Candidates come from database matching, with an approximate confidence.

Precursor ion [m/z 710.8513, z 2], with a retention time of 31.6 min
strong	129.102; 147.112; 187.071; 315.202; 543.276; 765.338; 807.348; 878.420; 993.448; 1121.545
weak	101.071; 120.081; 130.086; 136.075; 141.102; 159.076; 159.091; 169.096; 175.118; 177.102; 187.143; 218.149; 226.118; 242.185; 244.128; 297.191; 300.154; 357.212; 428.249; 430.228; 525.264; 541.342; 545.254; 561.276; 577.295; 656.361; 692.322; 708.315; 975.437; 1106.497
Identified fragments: 147.112 (y1 +K), 218.149 (y2 +A), 315.202 (y3 +P), 430.228 (y4 +D), 545.254 (y5 +D), 708.315 (y6 +Y), 765.338 (y7 +G), 878.420 (y8 +I), 993.448 (y9 +D), 1121.545 (y10 +K), 561.276 (y10^2), 187.071 (b2 +DA), 300.154 (b3 +I), 428.249 (b4 +K), 543.276 (b5 +D), 656.361 (b6 +I), 1106.497 (b10), 129.102 (y1-18), 130.086 (y1-17), 297.191 (y3-18), 975.437 (y9-18), 525.264 (b5-18), 159.076 (a2), 141.102 (internal PA-28), 169.096 (internal PA), 242.185 (internal IK), 244.128 (internal KD), 357.212 (internal IKD), 136.075 (Imm-Y)
ID: DAIKDIGYDDPAK
P(correct): 0.99
Calculated mass: 1419.6882 Da | Error: -0.1 ppm | Bond coverage: 11 of 12 | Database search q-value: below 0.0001 | Source protein: S-adenosylmethionine synthase (PHATRDRAFT_bd913, B7S466) | Taxon: Phaeodactylum tricornutum | Precursor neutral mass: 1419.688 Da

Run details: The analysed material came from Phaeodactylum tricornutum. Experimental condition: material: cells. For digestion, trypsin was used. The mass spectrometer was Q Exactive Plus.